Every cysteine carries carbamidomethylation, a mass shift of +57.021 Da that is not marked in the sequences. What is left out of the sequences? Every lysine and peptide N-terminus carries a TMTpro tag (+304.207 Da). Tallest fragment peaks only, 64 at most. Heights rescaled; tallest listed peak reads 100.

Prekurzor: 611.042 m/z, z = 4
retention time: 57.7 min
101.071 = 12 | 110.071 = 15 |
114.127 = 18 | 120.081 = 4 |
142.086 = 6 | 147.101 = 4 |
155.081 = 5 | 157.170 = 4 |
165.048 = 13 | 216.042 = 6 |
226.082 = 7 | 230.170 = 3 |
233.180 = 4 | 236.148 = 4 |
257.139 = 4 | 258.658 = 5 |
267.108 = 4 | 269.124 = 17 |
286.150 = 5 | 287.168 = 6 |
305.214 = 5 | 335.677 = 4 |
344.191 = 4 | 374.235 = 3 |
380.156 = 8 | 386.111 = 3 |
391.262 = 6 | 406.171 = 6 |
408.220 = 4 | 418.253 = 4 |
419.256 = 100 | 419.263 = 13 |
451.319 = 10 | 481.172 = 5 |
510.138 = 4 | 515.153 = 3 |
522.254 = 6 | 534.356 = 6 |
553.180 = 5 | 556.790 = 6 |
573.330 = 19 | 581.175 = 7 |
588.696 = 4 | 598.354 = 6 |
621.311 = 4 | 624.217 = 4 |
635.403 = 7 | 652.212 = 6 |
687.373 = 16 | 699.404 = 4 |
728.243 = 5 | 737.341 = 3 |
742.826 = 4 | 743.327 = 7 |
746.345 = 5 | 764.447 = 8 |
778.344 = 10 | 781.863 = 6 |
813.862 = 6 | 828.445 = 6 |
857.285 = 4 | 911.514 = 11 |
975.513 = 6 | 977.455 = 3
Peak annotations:
451.319 → y1+
598.354 → y2+
699.404 → y3+
828.445 → y4+
975.513 → y5+
556.790 → y6++
621.311 → y7++
742.826 → y8++
778.344 → y9++
813.862 → y10++
419.256 → b1+
573.330 → b3+
687.373 → b4+
534.356 → y2-CH4SO+
635.403 → y3-CH4SO+
764.447 → y4-CH4SO+
911.514 → y5-CH4SO+
746.345 → y9-CH4SO++
781.863 → y10-CH4SO++
391.262 → a1+
155.081 → int(PG)
267.108 → int(EH)
269.124 → int(PGN)
386.111 → int(AAY[Phospho])
510.138 → int(Y[Phospho]EH)
515.153 → int(AAY[Phospho]E)
581.175 → int(AY[Phospho]EH)
101.071 → imm Q
110.071 → imm H
120.081 → imm F
216.042 → imm Y(ph)
305.214 → whole tag
743.327 → y8++ isotope
Shortlist:
1. NPGNQAAY[Phospho]EHFETM[Oxidation]K (0.99)
Modified residues: phosphorylation on Y8 and oxidation on M14; Molecular formula: C91[13C]14H160N23[15N]4O35PS; Monoisotopic mass: 2440.1380 Da; Cleavages seen: 13 of 14; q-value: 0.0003; Taxon: Homo sapiens; Order taken from the database: P2-G3

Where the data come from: Sample source (organism): Homo sapiens. Protein cleavage by trypsin. The measurements used Orbitrap Exploris 480 as the mass spectrometer and HCD for fragmentation.